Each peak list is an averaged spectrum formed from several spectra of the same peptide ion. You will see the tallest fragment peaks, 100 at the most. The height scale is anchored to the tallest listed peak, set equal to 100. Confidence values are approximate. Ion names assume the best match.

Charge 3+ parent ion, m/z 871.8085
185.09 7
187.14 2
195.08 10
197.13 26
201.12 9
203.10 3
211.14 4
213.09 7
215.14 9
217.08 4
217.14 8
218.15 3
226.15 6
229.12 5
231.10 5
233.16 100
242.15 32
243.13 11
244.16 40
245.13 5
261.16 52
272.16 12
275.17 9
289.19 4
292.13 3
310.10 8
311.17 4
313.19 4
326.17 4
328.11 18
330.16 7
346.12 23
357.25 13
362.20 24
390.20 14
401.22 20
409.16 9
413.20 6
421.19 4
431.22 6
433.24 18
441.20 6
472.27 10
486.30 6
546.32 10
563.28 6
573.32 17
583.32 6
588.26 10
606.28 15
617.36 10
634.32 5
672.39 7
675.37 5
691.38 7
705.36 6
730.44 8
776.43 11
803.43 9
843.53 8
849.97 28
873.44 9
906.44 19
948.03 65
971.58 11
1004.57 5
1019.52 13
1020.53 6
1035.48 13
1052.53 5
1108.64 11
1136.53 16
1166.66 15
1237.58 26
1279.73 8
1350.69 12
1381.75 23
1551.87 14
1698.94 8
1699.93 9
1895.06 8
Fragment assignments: 218.15 y2 +AK, 275.17 y3 +G, 362.20 y4 +S, 433.24 y5 +A, 546.32 y6 +L, 617.36 y7 +A, 730.44 y8 +L, 843.53 y9 +L, 971.58 y10 +Q, 1108.64 y11 +H, 1381.75 y14 +CLG, 691.38 y14++, 1551.87 y16 +GI, 776.43 y16++, 1698.94 y17 +F, 849.97 y17++, 1895.06 y19 +PV, 948.03 y19++, 1004.57 y20++ +I, 261.16 b2 +FL, 390.20 b3 +E, 606.28 b5 +TD, 201.12 y2-NH3, 588.26 b5-H2O, 233.16 a2, 197.13 internal PV, 203.10 internal ET-CO, 211.14 internal IP, 213.09 internal ET-H2O, 215.14 internal LE-CO, 217.08 internal TD, 229.12 internal DI, 231.10 internal ET, 242.15 internal QL, 243.13 internal LE, 272.16 internal LAS, 326.17 internal DIP, 328.11 internal ETD-H2O, 330.16 internal TDI, 346.12 internal ETD, 401.22 internal PVFG, 421.19 internal FGIC, 1699.93 y17 isotope
Top hit: FLETDIPVFGICLGHQLLALASGAK [0.99]
Modified residues: none; Chemical formula: C121H193N29O33S; Bonds covered: 17 of 24; From protein: Carbamoyl phosphate synthase small chain (carA, P0A6F1); Location: 258-282; Organism: Escherichia coli; Residues whose order the peaks leave open: F1-L2, T4-D5, P7-V8, G10-I11, C12-G14, A24-K25

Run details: In terms of species, the sample is from Escherichia coli. Fragmentation technique: HCD.